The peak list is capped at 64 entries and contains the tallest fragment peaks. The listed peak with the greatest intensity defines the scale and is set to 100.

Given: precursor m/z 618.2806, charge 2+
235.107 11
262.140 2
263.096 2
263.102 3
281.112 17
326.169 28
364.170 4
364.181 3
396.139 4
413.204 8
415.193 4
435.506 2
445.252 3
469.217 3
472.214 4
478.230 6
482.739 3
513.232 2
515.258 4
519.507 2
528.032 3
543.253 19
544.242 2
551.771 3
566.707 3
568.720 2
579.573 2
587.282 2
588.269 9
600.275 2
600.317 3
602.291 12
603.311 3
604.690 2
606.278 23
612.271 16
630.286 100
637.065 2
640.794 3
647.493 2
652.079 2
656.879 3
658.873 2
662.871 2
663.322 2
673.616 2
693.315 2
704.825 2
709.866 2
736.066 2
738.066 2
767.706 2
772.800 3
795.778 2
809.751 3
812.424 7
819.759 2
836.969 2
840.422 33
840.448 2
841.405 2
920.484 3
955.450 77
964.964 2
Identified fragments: 281.112: y2 +FD; 396.139: y3 +D; 606.278: y5 +PL; 693.315: y6 +S; 415.193: b3 +REE; 472.214: b4 +G; 543.253: b5 +A; 630.286: b6 +S; 364.170: b7(2+) +P; 840.422: b8 +L; 955.450: b9 +D; 478.230: b9(2+); 551.771: b10(2+) +F; 263.102: y2-18; 588.269: y5-18; 612.271: b6-18; 469.217: b9-18(2+); 515.258: a5; 602.291: a6; 812.424: a8; 326.169: int. PLD; 413.204: int. SPLD
Best match: REEGASPLDFD, 0.99
Chemical formula: C52H78N14O21; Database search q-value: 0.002; Protein's organism: Mus musculus

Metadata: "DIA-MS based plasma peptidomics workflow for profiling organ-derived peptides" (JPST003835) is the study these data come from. Organism of origin: Mus musculus. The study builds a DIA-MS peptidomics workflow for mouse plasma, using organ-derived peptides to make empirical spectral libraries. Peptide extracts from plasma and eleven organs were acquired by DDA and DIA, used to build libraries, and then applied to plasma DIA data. The sample: material: cerebellum; extract: endogenous peptide extract. Was there a digestion step? No, the peptides were measured without protease treatment. Acquisition was done on timsTOF HT.